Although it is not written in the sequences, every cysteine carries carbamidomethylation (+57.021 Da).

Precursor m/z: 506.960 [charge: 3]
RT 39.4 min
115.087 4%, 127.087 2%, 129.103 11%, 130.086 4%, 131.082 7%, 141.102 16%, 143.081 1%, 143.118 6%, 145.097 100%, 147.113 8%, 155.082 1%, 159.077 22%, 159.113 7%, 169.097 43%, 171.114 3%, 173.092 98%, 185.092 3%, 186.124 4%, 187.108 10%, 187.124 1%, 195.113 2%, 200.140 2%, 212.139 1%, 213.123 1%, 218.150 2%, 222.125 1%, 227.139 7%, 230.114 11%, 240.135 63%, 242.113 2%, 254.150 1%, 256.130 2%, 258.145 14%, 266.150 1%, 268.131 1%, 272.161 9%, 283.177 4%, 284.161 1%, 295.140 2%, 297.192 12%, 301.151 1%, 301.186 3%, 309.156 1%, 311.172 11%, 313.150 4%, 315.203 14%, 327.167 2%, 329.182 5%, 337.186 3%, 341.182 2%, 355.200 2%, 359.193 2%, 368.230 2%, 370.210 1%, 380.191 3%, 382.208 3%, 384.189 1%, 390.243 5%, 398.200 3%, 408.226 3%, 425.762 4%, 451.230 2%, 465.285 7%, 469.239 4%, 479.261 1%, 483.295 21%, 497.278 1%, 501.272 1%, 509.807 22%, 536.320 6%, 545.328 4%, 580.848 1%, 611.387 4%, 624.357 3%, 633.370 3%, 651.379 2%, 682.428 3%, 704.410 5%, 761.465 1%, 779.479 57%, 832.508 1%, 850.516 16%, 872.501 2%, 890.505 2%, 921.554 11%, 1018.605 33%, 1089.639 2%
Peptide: TAVSAAPAAPAKPAPAK
Probability: 0.99
Modifications: none
Theoretical neutral mass: 1517.8566 Da
Intensity explained: 89%
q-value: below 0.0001
Fragment annotation: internal-AA-CO = 115.087; y1-H2O = 129.103; y1-NH3 = 130.086; internal-SA-CO = 131.082; internal-AP-CO = 141.102; internal-AA = 143.081; internal-AV-CO = 143.118; a2 = 145.097; y1 = 147.113; b2-H2O = 155.082; internal-SA = 159.077; internal-VS-CO = 159.113; internal-AP = 169.097; internal-AV = 171.114; b2 = 173.092; internal-VS = 187.108; y2-H2O = 200.140; y2 = 218.150; internal-SAA = 230.114; internal-AAP = 240.135; b3-H2O = 254.150; internal-AVS = 258.145; internal-PAP = 266.150; b3 = 272.161; y3-H2O = 297.192; internal-AAPA = 311.172; y3 = 315.203; internal-SAAP = 327.167; internal-AVSA = 329.182; internal-PAAP = 337.186; b4-H2O = 341.182; b4 = 359.193; y4-H2O = 368.230; y8++ = 390.243; internal-PAAPA = 408.226; y9++ = 425.762; internal-PAKPA = 465.285; y5 = 483.295; b6 = 501.272; y11++ = 509.807; internal-PAAPAK = 536.320; y12++ = 545.328; y13++ = 580.848; y6 = 611.387; y14++ = 624.357; y7 = 682.428; y8 = 779.479; y9 = 850.516; y10 = 921.554; y11 = 1018.605; y12 = 1089.639

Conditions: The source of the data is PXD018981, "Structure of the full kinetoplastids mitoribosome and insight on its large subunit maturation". The study's record names Leishmania tarentolae and Trypanosoma cruzi cruzi. Digestion: trypsin. These spectra were measured on Q Exactive.